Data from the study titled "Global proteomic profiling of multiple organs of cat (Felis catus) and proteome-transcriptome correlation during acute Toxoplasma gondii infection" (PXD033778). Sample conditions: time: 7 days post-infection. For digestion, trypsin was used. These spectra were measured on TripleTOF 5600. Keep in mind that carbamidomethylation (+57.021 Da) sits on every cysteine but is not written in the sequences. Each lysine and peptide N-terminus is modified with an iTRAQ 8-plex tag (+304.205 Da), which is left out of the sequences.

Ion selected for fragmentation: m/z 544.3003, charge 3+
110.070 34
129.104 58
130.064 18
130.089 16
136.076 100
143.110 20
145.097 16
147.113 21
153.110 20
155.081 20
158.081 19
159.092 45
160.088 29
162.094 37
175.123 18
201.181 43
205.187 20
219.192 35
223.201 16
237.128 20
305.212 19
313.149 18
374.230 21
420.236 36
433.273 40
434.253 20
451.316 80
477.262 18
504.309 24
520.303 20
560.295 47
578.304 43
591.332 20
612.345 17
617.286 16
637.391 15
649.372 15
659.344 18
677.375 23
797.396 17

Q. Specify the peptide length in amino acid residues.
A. Its length is 9 residues.

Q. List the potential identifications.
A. DGTVTTDWK (very high)

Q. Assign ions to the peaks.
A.
y_1 +K	451.316
y_2 +W	637.391
b_1 +D	420.236
b_2 +G	477.262
b_3 +T	578.304
b_4 +V	677.375
b_3-H2O	560.295
immonium W	159.092
tag ion	305.212

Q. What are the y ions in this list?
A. y1 and y2.

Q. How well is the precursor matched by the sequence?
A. The deviation from the calculated m/z of 544.3014 is -2.0 ppm.

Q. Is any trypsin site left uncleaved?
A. Zero.

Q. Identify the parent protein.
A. von Willebrand factor (VWF, A0ABI7ZWC1), residues 2171 to 2179.